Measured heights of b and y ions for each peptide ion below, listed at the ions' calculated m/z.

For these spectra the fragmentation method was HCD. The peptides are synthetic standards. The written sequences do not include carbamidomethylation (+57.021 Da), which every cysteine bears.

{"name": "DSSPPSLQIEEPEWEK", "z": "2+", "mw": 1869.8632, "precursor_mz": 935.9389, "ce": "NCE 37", "mass": [147.113,276.155,462.235,591.277,684.320,688.330,742.867,791.393,817.373,946.415,1059.499,1187.558,1300.642,1484.727], "y": [32,19,45,7,6,100,4,26,15,19,13,11,5,9], "ann": ["y1","y2","y3","y4","b7","y5","y12++","y13++","y6","y7","y8","y9","y10","y12"]}

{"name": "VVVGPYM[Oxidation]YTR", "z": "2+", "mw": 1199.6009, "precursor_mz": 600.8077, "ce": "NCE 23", "mass": [199.144,298.213,355.234,423.694,439.230,452.205,501.739,551.273,586.265,749.329,846.381,903.403,1002.471], "y": [48,13,7,17,2,19,100,6,1,1,18,45,33], "ann": ["b2","b3","b4","y6++","y3","y7++","y8++","y9++","y4","y5","y6","y7","y8"]}

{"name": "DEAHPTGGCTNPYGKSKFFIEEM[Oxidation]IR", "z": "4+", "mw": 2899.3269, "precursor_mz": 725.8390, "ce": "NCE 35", "mass": [175.119,245.077,288.203,316.114,383.162,403.707,435.238,453.173,463.177,477.242,513.701,550.226,555.289,564.281,587.640,614.823,651.273,658.339,659.336,693.324,708.295,722.387,750.898,765.316,784.377,806.408,816.728,832.429,880.956,925.347,937.977,953.476,1026.395,1100.544,1125.538,1140.438,1176.062,1228.639,1315.672], "y": [58,39,12,6,8,4,15,100,6,2,4,2,4,37,30,7,14,11,5,85,10,10,40,51,4,50,6,26,56,31,5,31,12,24,4,21,4,5,6], "ann": ["y1","b2","y2","b3","b8++","y6++","y3","b4","b9++","y7++","b10++","b5","y13+++","y4","y14+++","y9++","b6","y10++","y16+++","y5","b7","y11++","y12++","b8","y20+++","y6","y21+++","y13++","y14++","b9","y15++","y7","b10","y8","y19++","b11","y20++","y9","y10"]}

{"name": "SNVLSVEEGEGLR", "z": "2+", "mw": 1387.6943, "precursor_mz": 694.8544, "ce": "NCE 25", "mass": [175.119,202.082,301.151,345.224,414.235,474.267,488.241,501.267,531.289,544.783,594.317,600.335,660.331,729.378,789.374,888.442,975.474,1088.558,1187.627], "y": [6,57,77,8,16,4,3,8,14,2,7,6,16,3,46,32,100,64,10], "ann": ["y1","b2","b3","y3","b4","y4","y9++","b5","y5","y10++","y11++","b6","y6","b7","y7","y8","y9","y10","y11"]}

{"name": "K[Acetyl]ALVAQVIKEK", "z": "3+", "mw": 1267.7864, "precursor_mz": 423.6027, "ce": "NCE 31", "mass": [147.113,242.150,259.171,263.173,276.155,308.705,327.203,355.234,372.734,404.250,408.253,454.302,457.787,514.329,517.334,525.340,549.848,616.403,653.398,744.461,752.466,815.499,914.567], "y": [12,61,7,6,37,6,2,100,4,59,19,59,18,17,80,31,12,62,15,20,3,59,18], "ann": ["y1","b2","y4++","b5++","y2","y5++","b6++","b3","y6++","y3","y7++","b4","y8++","y9++","y4","b5","y10++","y5","b6","y6","b7","y7","y8"]}

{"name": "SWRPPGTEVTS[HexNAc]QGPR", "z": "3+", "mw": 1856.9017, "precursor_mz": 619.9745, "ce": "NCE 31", "mass": [175.119,274.119,329.193,430.220,456.222,457.252,556.280,681.347,782.394,792.902,911.437,1010.505], "y": [9,10,22,100,7,7,8,9,11,7,43,8], "ann": ["y1","b2","y3","b3","b8++","y4","b10++","b6","b7","y13++","b8","b9"]}

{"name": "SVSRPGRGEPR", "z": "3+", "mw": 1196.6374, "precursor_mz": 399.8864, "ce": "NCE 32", "mass": [175.119,187.108,272.172,370.712,384.709,399.222,430.241,458.236,463.744,506.276], "y": [11,11,96,7,18,7,4,7,100,9], "ann": ["y1","b2","y2","b7++","y7++","b8++","b4","y4","b9++","y9++"]}

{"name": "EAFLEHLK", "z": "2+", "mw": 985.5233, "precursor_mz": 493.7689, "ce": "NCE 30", "mass": [147.113,201.087,260.197,320.195,348.155,393.729,397.256,429.248,526.298,639.382,727.341,786.451,840.425,857.488], "y": [25,32,24,15,9,54,44,14,94,100,4,80,5,12], "ann": ["y1","b2","y2","y5++","b3","y6++","y3","y7++","y4","y5","b6","y6","b7","y7"]}

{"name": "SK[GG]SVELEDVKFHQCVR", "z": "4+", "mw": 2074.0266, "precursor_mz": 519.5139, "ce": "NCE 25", "mass": [175.119,281.642,323.164,330.177,350.171,358.527,379.706,396.870,417.209,423.706,434.218,439.884,444.227,477.578,487.753,501.741,505.260,516.278,520.593,537.287,547.946,553.615,562.277,582.626,594.801,645.320,659.322,663.339,699.336,715.864,757.386,758.404,780.385,846.404,873.436,887.447,1002.474], "y": [4,6,6,19,2,17,3,11,11,7,16,15,3,30,20,3,77,15,8,29,4,7,14,67,94,56,100,7,8,55,6,22,51,6,8,4,5], "ann": ["y1","y4++","b5++","b2","y5++","y8+++","b6++","y9+++","b3","y6++","y3","y10+++","b7++","y11+++","y7++","b8++","b12+++","b4","y12+++","y8++","b13+++","y13+++","y4","y14+++","y9++","b5","y10++","y15+++","y5","y11++","b12++","b6","y12++","y6","y14++","b7","b8"]}

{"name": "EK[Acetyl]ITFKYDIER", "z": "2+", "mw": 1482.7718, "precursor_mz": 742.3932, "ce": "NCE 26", "mass": [175.119,300.155,304.162,395.229,413.239,417.246,514.287,532.273,536.277,592.819,677.872,695.336,823.431,952.514,970.499,1067.541,1071.547,1184.631,1309.667], "y": [20,56,4,14,25,35,7,15,18,32,28,33,36,3,44,20,100,60,5], "ann": ["y1","b2","y2","b6++","b3","y3","b4","y4","y8++","y9++","y10++","y5","y6","b7","y7","b8","y8","y9","b10"]}

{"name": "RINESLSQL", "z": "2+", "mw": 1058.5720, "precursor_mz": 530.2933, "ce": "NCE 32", "mass": [132.102,260.160,300.659,347.193,384.235,400.717,513.278,600.310,713.394,800.426,928.485], "y": [29,11,8,6,6,9,26,69,100,52,33], "ann": ["y1","y2","b5++","y3","b3","b7++","b4","b5","b6","b7","b8"]}

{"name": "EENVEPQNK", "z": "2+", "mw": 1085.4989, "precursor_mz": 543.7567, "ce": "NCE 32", "mass": [147.113,259.092,261.156,373.135,486.267,615.310,714.378,828.421], "y": [21,10,10,8,100,29,10,17], "ann": ["y1","b2","y2","b3","y4","y5","y6","y7"]}

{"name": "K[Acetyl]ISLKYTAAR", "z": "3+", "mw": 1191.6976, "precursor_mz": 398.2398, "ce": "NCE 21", "mass": [175.119,209.624,246.156,284.197,291.156,306.708,317.193,355.203,371.229,388.239,411.745,418.241,438.763,455.261,474.282,484.313,511.803,581.304,612.408,709.399,775.471], "y": [2,2,3,14,8,2,16,13,8,5,5,30,4,100,1,4,23,22,3,4,1], "ann": ["y1","y4++","y2","b2","y5++","b5++","y3","y6++","b3","b6++","y7++","y4","b7++","y8++","b8++","b4","y9++","y5","b5","y6","b6"]}

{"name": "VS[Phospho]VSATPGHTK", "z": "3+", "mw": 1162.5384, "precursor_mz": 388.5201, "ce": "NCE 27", "mass": [147.113,193.113,248.160,267.074,270.150,320.674,366.142,385.219,399.709,442.241,453.174,524.212,539.294,640.341,711.378,798.410], "y": [3,1,7,4,41,6,1,9,5,16,2,2,100,15,8,15], "ann": ["y1","y3++","y2","b2","y5++","y6++","b3","y3","y8++","y4","b4","b5","y5","y6","y7","y8"]}